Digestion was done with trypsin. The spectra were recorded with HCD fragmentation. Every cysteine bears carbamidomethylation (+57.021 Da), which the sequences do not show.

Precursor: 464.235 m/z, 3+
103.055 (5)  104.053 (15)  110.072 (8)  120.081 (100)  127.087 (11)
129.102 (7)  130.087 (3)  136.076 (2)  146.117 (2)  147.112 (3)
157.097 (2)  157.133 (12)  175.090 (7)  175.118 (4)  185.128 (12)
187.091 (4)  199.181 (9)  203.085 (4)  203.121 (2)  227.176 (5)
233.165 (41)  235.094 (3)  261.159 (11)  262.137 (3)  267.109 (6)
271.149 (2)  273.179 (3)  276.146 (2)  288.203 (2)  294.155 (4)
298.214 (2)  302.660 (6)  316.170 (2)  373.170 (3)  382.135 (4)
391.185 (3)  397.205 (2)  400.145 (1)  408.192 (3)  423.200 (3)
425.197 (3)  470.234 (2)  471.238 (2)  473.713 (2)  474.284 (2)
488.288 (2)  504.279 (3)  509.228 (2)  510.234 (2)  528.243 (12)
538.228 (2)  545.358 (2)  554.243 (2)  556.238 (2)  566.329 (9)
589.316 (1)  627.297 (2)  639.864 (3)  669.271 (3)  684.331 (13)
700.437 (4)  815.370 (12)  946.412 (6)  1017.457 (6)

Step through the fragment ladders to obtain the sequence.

Converting the precursor at m/z 464.235 (3+) to neutral mass gives 1389.683 Da.

Stepping through the y ions from the C-terminus, beginning from water plus a proton (19.018):
y1 147.112: +128.094 = K
y2 262.137: +115.025 = D
y3 391.185: +129.048 = E
y4 528.243: +137.058 = H
y5 627.297: +99.054 = V
y6 684.331: +57.034 = G
y7 815.370: +131.039 = M
y8 946.412: +131.042 = M
y9 1017.457: +71.045 = A
Step from the last y ion to MH+: 373.23 = an unresolved gap

These singly charged ions give only part of the sequence: (373.23 Da)AMMGVHEDK.

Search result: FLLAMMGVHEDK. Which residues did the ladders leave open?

The gap of 373.23 is FLL, calculated 373.237.
The whole peptide comes to 1389.678 Da, against 1389.683 measured.

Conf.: very high
Peak identities: 104.05 [imm. M], 110.07 [imm. H], 120.08 [imm. F], 129.10 [y1-H2O], 130.09 [y1-NH3], 147.11 [y1], 157.10 [internal-GV], 157.13 [internal-LA-CO], 175.09 [internal-AM-CO], 185.13 [internal-LA], 187.09 [y3-H2O^2+], 199.18 [internal-LL-CO], 203.09 [internal-AM], 227.18 [internal-LL], 233.17 [a2], 261.16 [b2], 262.14 [y2], 267.11 [internal-HE], 294.16 [internal-GVH], 298.21 [internal-LLA], 316.17 [internal-LAM], 373.17 [y3-H2O], 382.14 [internal-HED], 391.19 [y3], 408.19 [y7^2+], 423.20 [internal-GVHE], 425.20 [internal-MGVH], 473.71 [y8^2+], 509.23 [y9^2+], 510.23 [y4-H2O], 528.24 [y4], 627.30 [y5], 684.33 [y6], 815.37 [y7], 946.41 [y8], 1017.46 [y9]